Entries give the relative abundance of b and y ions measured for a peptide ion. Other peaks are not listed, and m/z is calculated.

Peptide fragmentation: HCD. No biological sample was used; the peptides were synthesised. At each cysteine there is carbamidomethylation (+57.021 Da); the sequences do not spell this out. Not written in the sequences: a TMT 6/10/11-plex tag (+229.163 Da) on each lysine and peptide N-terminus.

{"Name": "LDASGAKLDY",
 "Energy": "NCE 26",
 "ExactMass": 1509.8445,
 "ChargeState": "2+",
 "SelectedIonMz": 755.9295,
 "MZ": [343.254, 458.281, 529.318, 551.337, 607.879, 616.350, 665.393, 673.372, 744.409, 767.450, 838.487, 895.509, 982.541, 1053.578, 1168.605],
 "y": [9, 26, 4, 10, 12, 4, 100, 2, 4, 3, 2, 5, 7, 21, 12],
 "ion": ["b1", "b2", "b3", "b7++", "b8++", "b4", "b9++", "b5", "b6", "y4", "y5", "y6", "y7", "y8", "y9"]}

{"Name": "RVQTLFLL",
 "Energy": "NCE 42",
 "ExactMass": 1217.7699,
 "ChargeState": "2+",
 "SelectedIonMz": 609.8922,
 "MZ": [132.102, 245.186, 357.727, 386.271, 392.254, 414.269, 487.803, 544.345, 613.398, 714.446, 827.530, 974.598],
 "y": [15, 30, 63, 13, 18, 100, 68, 9, 11, 32, 46, 41],
 "ion": ["y1", "y2", "b4++", "b1", "y3", "b5++", "b6++", "b7++", "b3", "b4", "b5", "b6"]}

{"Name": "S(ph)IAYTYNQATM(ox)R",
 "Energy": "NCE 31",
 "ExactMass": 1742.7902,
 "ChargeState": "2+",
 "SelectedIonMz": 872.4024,
 "MZ": [175.119, 322.154, 397.169, 423.202, 494.239, 510.253, 581.290, 622.298, 736.341, 744.353, 845.401, 899.404, 1000.452, 1008.464, 1122.507, 1163.515, 1234.552, 1250.566, 1347.636],
 "y": [92, 5, 100, 9, 5, 7, 38, 3, 6, 26, 6, 5, 6, 3, 9, 6, 6, 3, 3],
 "ion": ["y1", "y2", "b1", "y3", "y4", "b2", "b3", "y5", "y6", "b4", "b5", "y7", "y8", "b6", "b7", "y9", "y10", "b8", "y11"]}

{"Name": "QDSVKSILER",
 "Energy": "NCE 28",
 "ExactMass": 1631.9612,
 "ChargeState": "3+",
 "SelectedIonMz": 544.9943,
 "MZ": [175.119, 304.162, 358.229, 417.246, 473.256, 487.813, 508.811, 530.330, 537.348, 552.327, 560.288, 580.864, 608.869, 617.362, 638.377, 659.356, 665.411, 729.932],
 "y": [71, 2, 12, 4, 53, 9, 27, 9, 7, 40, 7, 96, 51, 7, 20, 6, 47, 100],
 "ion": ["y1", "y2", "b1", "y3", "b2", "y6++", "b5++", "y4", "y7++", "b6++", "b3", "y8++", "b7++", "y5", "y9++", "b4", "b8++", "b9++"]}

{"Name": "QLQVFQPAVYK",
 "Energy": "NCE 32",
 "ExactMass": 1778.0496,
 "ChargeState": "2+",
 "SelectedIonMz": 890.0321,
 "MZ": [358.229, 376.276, 471.313, 539.339, 599.371, 638.407, 698.440, 709.445, 806.497, 845.508, 934.556, 973.567, 1070.620, 1081.624, 1141.657, 1180.693, 1240.725, 1308.751, 1403.788, 1421.835],
 "y": [41, 27, 29, 40, 52, 13, 46, 5, 100, 34, 17, 63, 1, 33, 8, 16, 11, 13, 5, 13],
 "ion": ["b1", "y1", "b2", "y2", "b3", "y3", "b4", "y4", "y5", "b5", "y6", "b6", "b7", "y7", "b8", "y8", "b9", "y9", "b10", "y10"]}

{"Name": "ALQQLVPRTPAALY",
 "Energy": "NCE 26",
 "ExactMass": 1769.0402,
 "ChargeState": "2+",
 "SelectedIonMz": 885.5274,
 "MZ": [295.165, 301.207, 414.291, 534.292, 542.350, 568.361, 618.885, 635.340, 670.409, 702.930, 738.448, 783.493, 791.441, 794.990, 882.561, 888.494, 987.562, 1100.646, 1228.705, 1236.763, 1356.763, 1469.848],
 "y": [5, 30, 29, 10, 24, 8, 16, 4, 16, 14, 43, 30, 4, 100, 97, 86, 17, 10, 7, 3, 7, 4],
 "ion": ["y2", "b1", "b2", "y5", "b3", "b8++", "b9++", "y6", "b4", "b11++", "b12++", "b5", "y7", "b13++", "b6", "y8", "y9", "y10", "y11", "b9", "y12", "y13"]}

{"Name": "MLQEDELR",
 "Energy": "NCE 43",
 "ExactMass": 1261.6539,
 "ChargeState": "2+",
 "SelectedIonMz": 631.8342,
 "MZ": [175.119, 288.203, 361.211, 417.246, 474.295, 532.273, 602.353, 661.315, 731.396, 789.374, 846.423, 902.458, 975.465],
 "y": [100, 88, 67, 53, 44, 17, 27, 6, 14, 6, 53, 16, 20],
 "ion": ["y1", "y2", "b1", "y3", "b2", "y4", "b3", "y5", "b4", "y6", "b5", "y7", "b6"]}

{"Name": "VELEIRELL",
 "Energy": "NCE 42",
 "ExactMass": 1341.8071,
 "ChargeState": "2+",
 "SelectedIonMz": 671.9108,
 "MZ": [132.102, 245.186, 329.239, 374.229, 458.281, 485.300, 530.330, 549.821, 571.365, 606.363, 643.414, 700.408, 772.456, 813.492, 885.540, 1014.583],
 "y": [9, 7, 36, 1, 62, 25, 28, 10, 42, 4, 52, 100, 9, 17, 14, 12],
 "ion": ["y1", "y2", "b1", "y3", "b2", "b6++", "y4", "b7++", "b3", "b8++", "y5", "b4", "y6", "b5", "y7", "y8"]}

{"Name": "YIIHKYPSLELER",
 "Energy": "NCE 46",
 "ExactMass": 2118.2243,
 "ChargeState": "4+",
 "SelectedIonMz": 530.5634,
 "MZ": [175.119, 304.162, 371.911, 378.734, 393.234, 417.246, 422.232, 426.265, 487.627, 506.318, 546.288, 557.363, 619.402, 638.895, 659.372, 682.393, 746.404, 750.922, 843.457, 1006.520],
 "y": [36, 5, 13, 15, 62, 17, 3, 4, 1, 100, 12, 14, 93, 3, 14, 5, 23, 2, 29, 4],
 "ion": ["y1", "y2", "b5+++", "b4++", "b1", "y3", "y7++", "b6+++", "b8+++", "b2", "y4", "b5++", "b3", "b6++", "y5", "y9++", "y6", "y10++", "y7", "y8"]}

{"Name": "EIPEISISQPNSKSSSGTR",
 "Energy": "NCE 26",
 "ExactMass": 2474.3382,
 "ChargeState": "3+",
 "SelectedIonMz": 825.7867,
 "MZ": [175.119, 276.167, 333.188, 359.213, 420.220, 472.297, 476.275, 507.252, 519.791, 569.350, 594.284, 625.339, 689.368, 698.392, 732.884, 789.426, 811.476, 832.942, 889.484, 898.508, 951.542, 954.005, 985.054, 1002.532, 1011.592, 1038.574, 1059.074, 1098.624, 1151.121, 1152.617, 1226.683, 1249.670, 1377.728, 1464.760, 1577.844, 1664.876],
 "y": [21, 2, 3, 100, 4, 83, 3, 4, 2, 4, 8, 38, 6, 49, 14, 6, 33, 12, 20, 30, 3, 4, 3, 74, 7, 4, 9, 9, 17, 18, 5, 53, 7, 20, 3, 5],
 "ion": ["y1", "y2", "y3", "b1", "y4", "b2", "y7++", "y5", "y8++", "b3", "y6", "y10++", "y11++", "b4", "y12++", "y13++", "b5", "y14++", "y15++", "b6", "y7", "y16++", "b14++", "y17++", "b7", "y8", "y18++", "b8", "b18++", "y9", "b9", "y10", "y11", "y12", "y13", "y14"]}